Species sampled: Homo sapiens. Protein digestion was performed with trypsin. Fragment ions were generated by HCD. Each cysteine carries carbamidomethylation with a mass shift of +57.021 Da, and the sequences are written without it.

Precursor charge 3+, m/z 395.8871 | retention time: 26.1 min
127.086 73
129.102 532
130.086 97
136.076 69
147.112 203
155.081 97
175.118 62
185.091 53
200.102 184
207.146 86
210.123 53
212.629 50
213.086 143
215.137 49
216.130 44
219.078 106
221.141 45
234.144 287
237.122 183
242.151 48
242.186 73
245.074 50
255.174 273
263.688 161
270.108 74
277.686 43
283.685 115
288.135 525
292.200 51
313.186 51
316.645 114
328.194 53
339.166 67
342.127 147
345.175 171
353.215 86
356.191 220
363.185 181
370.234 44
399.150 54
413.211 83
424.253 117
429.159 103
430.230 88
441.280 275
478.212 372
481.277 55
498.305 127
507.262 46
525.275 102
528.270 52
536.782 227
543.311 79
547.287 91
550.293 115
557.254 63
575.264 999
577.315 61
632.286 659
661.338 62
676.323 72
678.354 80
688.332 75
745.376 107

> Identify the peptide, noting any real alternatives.
LKAQLGPDESK
Estimated confidence: near certain, 99%
Could also be: none found

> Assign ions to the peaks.
ion	m/z
int GP-CO	127.086
y1-H2O	129.102
y1-NH3	130.086
y1	147.112
int GP	155.081
int PD-CO	185.091
int AQ	200.102
b4-NH3++	212.629
int PD	213.086
y2-H2O	216.130
b4++	221.141
y2	234.144
int QL	242.151
b2	242.186
int DE	245.074
int GPD	270.108
b5++	277.686
y5++	288.135
int AQL	313.186
y6++	316.645
int KAQ	328.194
int PDE	342.127
y3-H2O	345.175
y3	363.185
int GPDE	399.150
b4-NH3	424.253
int PDES	429.159
b4	441.280
y4	478.212
y10-NH3++	528.270
y10++	536.782
y5-H2O	557.254
y5	575.264
y6	632.286